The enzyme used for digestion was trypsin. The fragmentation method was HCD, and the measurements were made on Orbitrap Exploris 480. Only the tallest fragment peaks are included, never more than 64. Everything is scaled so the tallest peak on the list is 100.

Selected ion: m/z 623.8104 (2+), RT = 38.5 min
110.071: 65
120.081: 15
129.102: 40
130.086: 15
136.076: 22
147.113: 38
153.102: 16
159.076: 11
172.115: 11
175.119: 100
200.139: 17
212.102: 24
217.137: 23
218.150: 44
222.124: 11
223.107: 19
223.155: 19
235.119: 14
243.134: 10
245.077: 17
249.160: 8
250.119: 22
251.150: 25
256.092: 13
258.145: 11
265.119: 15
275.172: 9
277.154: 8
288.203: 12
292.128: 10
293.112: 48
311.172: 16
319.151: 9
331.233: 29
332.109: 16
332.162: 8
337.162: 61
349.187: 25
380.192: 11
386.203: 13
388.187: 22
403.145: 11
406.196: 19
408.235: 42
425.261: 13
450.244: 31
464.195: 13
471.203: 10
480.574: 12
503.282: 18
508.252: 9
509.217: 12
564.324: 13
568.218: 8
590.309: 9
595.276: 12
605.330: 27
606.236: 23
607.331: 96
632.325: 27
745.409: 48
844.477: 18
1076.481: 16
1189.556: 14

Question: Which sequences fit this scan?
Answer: {"ASDEVLEVEQK": "99%"}

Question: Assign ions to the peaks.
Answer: y1-H2O at 129.102, y1-NH3 at 130.086, y1 at 147.113, b2 at 159.076, b3-H2O at 256.092, y2-NH3 at 258.145, y2 at 275.172, y3-H2O at 386.203, b4 at 403.145, y4 at 503.282, y5 at 632.325, y6 at 745.409, y7 at 844.477